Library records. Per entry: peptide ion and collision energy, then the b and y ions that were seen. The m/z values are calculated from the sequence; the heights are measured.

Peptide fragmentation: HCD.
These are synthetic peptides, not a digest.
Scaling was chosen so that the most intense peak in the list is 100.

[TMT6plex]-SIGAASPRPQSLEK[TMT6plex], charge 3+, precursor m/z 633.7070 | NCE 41
317.202 100 b1
376.276 70 y1
430.286 32 b2
465.777 14 y6²⁺
485.288 24 b8²⁺
487.308 48 b3
505.318 43 y2
533.814 1 b9²⁺
558.345 73 b4
592.353 17 y8²⁺
597.843 4 b10²⁺
618.402 23 y3
629.382 73 b5
635.869 6 y9²⁺
641.359 4 b11²⁺
671.388 6 y10²⁺
697.901 4 b12²⁺
705.434 49 y4
706.907 7 y11²⁺
716.414 62 b6
735.417 29 y12²⁺
762.423 12 b13²⁺
791.959 17 y13²⁺
813.467 4 b7
833.493 12 y5
930.546 54 y6
969.568 2 b8
1183.700 3 y8
1270.732 2 y9
1469.827 2 y12

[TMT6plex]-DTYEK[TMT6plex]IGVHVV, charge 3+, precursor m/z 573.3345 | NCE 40
217.155 4 y2
345.197 5 b1
354.214 4 y3
446.245 4 b2
548.308 33 b5²⁺
604.850 13 b6²⁺
609.308 4 b3
633.361 100 b7²⁺
682.895 45 b8²⁺
738.351 3 b4
751.424 3 b9²⁺
1208.693 1 b6

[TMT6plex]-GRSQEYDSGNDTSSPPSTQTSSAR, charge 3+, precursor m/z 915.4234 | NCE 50
175.119 62 y1
222.150 10 b2²⁺
246.156 16 y2
265.666 5 b3²⁺
287.192 12 b1
329.695 7 b4²⁺
333.188 14 y3
394.217 34 b5²⁺
420.220 21 y4
443.293 13 b2
467.733 3 y9²⁺
475.748 10 b6²⁺
516.259 4 y10²⁺
521.268 27 y5
530.325 31 b3
533.262 100 b7²⁺
576.778 8 b8²⁺
605.289 13 b9²⁺
649.326 18 y6
658.383 8 b4
662.310 21 b10²⁺
719.823 37 b11²⁺
750.374 25 y7
768.350 4 y15²⁺
787.426 21 b5
837.406 52 y8
934.459 77 y9
950.489 7 b6
1031.512 36 y10
1048.472 35 b18²⁺
1065.516 41 b7
1118.544 9 y11
1152.548 4 b8
1205.576 7 y12
1306.623 6 y13
1323.613 3 b10
1421.650 4 y14
1438.640 8 b11

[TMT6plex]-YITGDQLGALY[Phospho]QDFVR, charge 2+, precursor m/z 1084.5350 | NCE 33
175.119 47 y1
274.187 10 y2
393.234 93 b1
421.256 84 y3
506.318 70 b2
536.283 12 y4
607.365 34 b3
664.387 11 b4
779.414 100 b5
1020.556 30 b7
1077.578 20 b8
1091.492 12 y8
1148.514 43 y9
1389.656 11 y11
1504.729 11 b11
1561.705 16 y13
1632.787 3 b12
1662.752 22 y14
1747.814 11 b13
1775.836 12 y15
1894.883 2 b14
1993.951 5 b15

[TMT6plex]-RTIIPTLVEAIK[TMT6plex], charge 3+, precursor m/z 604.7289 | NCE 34
244.163 1 b2²⁺
245.184 3 y2²⁺
300.705 3 b3²⁺
357.247 9 b4²⁺
376.276 67 y1
394.758 1 y5²⁺
405.774 9 b5²⁺
456.297 36 b6²⁺
489.360 56 y2
512.839 96 b7²⁺
550.350 4 y8²⁺
560.397 76 y3
562.374 87 b8²⁺
600.403 3 b3
626.895 100 b9²⁺
662.414 44 b10²⁺
689.440 81 y4
713.487 15 b4
718.956 5 b11²⁺
788.508 28 y5
901.592 5 y6
911.588 11 b6
1002.640 1 y7
1024.672 13 b7
1099.692 3 y8
1123.740 4 b8
1323.820 1 b10